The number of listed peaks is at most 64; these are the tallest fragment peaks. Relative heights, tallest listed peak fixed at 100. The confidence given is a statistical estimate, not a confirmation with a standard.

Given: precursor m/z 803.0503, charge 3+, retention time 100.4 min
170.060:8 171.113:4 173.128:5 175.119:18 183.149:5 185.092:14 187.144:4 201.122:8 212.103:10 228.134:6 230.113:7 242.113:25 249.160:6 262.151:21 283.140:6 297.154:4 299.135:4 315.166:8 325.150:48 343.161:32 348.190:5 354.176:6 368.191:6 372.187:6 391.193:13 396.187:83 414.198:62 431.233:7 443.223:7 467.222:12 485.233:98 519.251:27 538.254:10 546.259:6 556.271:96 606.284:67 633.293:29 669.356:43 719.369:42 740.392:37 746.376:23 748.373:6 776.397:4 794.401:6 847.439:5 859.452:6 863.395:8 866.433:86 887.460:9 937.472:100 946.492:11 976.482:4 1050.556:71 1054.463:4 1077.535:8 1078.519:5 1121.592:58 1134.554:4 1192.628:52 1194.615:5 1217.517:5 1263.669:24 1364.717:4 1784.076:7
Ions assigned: 175.12: y1, 348.19: b3, 431.23: y4, 546.26: y5, 633.29: y6, 746.38: y7, 859.45: y8, 946.49: y9, 1054.46: b8, 1077.54: y10, 1217.52: b9
Candidates, best first:
1. ALYYWNNEYIMSLISDNAAR - 0.90
Elemental formula: C109H159N27O33S
From protein: Serine/threonine-protein phosphatase 2A 56 kDa regulatory subunit delta isoform (PPP2R5D, Q14738)
Taxon: Homo sapiens
Precursor neutral mass: 2406.129 Da
Stretches of unproven order: A1-Y3, Y4-E8, N17-A19
Apparently also in the isolation window: IYPEEMIQTGISAIDGMNSIAR [z=3] - 748.37: y7, 863.40: y8, 976.48: y9, 1134.55: y11

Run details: Derived from Homo sapiens. Sample conditions: strain: HEK293; material: cell lysate; extract: GFP-Trap affinity pull-down. Digestion was done with trypsin. Measured on Q Exactive HF-X (HCD).